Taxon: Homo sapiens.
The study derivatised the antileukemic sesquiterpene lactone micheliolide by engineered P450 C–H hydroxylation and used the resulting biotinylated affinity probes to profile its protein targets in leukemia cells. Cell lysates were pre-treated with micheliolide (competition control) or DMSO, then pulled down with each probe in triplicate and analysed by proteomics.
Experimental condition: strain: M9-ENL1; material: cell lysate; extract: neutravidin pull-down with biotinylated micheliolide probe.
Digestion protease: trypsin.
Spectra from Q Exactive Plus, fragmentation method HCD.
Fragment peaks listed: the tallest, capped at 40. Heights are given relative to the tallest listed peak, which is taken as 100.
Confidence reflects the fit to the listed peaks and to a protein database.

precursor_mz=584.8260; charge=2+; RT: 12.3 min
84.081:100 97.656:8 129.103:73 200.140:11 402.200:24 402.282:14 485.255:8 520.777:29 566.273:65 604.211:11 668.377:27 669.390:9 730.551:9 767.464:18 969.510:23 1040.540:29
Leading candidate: KASDVHEVRK (firm)
Mods: none; Matched intensity: 78%; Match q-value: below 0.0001; From protein: Pyruvate kinase PKM (PKM, P14618); Position in protein: 247-256; Stretches of unproven order: S3-D4, H6-E7, V8-K10
Peak annotations: 84.08 K-NH3 immonium | 129.10 y1-H2O | 200.14 b2 | 402.20 b4 | 402.28 y3 | 485.26 y8++ | 520.78 y9++ | 668.38 y5 | 767.46 y6 | 969.51 y8 | 1040.54 y9